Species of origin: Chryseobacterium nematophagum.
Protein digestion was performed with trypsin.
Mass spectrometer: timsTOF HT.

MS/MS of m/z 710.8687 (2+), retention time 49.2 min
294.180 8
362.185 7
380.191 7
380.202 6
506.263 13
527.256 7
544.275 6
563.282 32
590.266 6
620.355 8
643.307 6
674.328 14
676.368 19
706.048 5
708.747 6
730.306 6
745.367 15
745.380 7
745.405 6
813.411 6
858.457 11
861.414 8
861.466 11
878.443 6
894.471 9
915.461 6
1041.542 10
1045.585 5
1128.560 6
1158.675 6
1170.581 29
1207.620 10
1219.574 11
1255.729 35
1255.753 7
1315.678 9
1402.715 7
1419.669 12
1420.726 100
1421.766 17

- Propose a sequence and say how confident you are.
  HIEFFAIGPDFK
Estimated confidence: firm, 99%
Competing matches: none found

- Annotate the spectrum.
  {"y2": 294.180, "b3-18": 362.185, "b3": 380.191, "y4": 506.263, "b4": 527.256, "y5": 563.282, "b5": 674.328, "y6": 676.368, "b6": 745.367, "b7": 858.457, "y8": 894.471, "b8": 915.461, "y9": 1041.542, "y10": 1170.581, "prec": 1420.726}

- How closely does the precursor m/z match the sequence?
  Error in ppm: +2.9 (calculated m/z 710.8666).

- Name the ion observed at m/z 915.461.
  The peak at m/z 915.461 comes from b8, that is, the first 8 residues (HIEFFAIG), charge 1+.